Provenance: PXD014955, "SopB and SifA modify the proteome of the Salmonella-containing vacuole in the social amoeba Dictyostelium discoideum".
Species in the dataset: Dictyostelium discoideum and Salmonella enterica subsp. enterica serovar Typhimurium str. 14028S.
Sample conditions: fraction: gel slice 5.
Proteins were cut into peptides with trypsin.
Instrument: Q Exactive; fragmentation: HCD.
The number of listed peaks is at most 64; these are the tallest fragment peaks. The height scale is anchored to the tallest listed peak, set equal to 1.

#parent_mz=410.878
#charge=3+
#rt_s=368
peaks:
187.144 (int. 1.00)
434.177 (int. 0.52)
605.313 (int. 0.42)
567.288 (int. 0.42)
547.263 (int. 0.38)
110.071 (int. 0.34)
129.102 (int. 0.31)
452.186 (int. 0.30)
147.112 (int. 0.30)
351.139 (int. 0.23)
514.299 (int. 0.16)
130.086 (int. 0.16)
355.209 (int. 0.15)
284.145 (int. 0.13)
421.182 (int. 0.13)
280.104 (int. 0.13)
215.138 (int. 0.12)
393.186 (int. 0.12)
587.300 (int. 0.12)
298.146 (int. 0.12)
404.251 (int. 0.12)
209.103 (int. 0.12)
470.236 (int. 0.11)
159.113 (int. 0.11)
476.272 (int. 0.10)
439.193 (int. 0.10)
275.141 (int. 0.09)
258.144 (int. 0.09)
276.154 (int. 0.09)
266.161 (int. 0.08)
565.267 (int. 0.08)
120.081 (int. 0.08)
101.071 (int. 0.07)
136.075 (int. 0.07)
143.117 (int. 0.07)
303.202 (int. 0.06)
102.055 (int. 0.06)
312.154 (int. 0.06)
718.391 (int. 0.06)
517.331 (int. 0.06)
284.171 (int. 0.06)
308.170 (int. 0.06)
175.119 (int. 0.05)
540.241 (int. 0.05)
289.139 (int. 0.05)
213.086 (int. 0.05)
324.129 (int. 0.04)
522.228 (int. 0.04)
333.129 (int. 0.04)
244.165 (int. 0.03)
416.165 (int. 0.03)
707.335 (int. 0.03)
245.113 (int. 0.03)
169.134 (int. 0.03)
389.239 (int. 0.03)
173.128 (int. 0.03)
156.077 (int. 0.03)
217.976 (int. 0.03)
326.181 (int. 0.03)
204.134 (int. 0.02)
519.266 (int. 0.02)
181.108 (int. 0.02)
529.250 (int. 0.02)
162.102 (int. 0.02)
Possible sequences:
1. [Formyl]-NHATIVPDAHK 0.90
Theoretical neutral mass: 1229.6153 Da
Explained intensity: 68%
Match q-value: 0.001
Taxon: Dictyostelium discoideum
Order not fixed by the main ion series: N1-H2
Identified fragments: y1 147.11, y2 284.17, y3 355.21, y4 470.24, y5 567.29, y5^2 284.15, y9^2 476.27, b2 280.10, b3 351.14, b4 452.19, b5 565.27, y1-H2O 129.10, y1-NH3 130.09, y2-H2O 266.16, y5-H2O^2 275.14, b3-H2O 333.13, b4-H2O 434.18, b5-H2O 547.26, int(HA-CO) 181.11, int(TI-CO) 187.14, int(HA) 209.10, int(PD) 213.09, int(TI) 215.14, int(VPD) 312.15, int(DAH) 324.13, int(PDAH) 421.18, imm H 110.07